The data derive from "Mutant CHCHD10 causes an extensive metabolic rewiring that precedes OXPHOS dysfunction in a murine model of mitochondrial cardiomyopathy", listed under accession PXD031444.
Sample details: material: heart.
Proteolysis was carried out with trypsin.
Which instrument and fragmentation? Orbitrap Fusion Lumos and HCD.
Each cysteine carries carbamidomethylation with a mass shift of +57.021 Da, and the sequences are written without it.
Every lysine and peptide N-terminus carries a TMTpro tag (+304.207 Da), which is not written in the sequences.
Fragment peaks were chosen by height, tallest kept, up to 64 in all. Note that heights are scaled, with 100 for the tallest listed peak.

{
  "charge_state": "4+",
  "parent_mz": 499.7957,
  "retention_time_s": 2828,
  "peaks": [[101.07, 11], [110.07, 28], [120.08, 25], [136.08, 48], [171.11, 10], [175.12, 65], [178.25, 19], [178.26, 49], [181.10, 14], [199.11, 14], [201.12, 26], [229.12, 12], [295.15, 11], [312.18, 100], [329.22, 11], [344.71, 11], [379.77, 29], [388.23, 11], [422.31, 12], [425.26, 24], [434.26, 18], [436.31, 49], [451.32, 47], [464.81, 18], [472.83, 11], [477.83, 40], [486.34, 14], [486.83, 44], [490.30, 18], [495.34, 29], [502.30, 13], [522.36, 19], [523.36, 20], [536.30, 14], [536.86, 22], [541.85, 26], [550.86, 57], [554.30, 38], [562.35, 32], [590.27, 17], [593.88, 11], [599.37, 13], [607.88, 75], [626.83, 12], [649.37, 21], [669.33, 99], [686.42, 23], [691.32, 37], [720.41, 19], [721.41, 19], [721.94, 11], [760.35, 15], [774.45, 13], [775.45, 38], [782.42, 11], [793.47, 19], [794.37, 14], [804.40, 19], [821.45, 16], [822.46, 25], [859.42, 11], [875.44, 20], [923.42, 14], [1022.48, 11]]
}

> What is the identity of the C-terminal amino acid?
Arginine [R].

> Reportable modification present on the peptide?
No modification to report.

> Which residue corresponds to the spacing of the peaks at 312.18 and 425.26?
The residue mass of leucine or isoleucine (L/I) is 113.08, which matches the gap of 113.08.

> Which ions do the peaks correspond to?
Imm-Q 101.07
Imm-H 110.07
y(1) 175.12
internal ID-CO 201.12
internal ID 229.12
y(2)-NH3 295.15
y(2) 312.18
b(4) 2+ 379.77
y(3) 425.26
b(5) 2+ 436.31
b(6)-H2O 2+ 477.83
b(6) 2+ 486.83
y(4)-H2O 536.30
b(7)-H2O 2+ 541.85
b(7) 2+ 550.86
y(4) 554.30
b(8)-NH3 2+ 599.37
b(8) 2+ 607.88
y(5) 669.33
b(10) 2+ 721.94
y(6) 782.42

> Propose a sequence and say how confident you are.
1) RVVVITQNIDELHR (prob. 99%)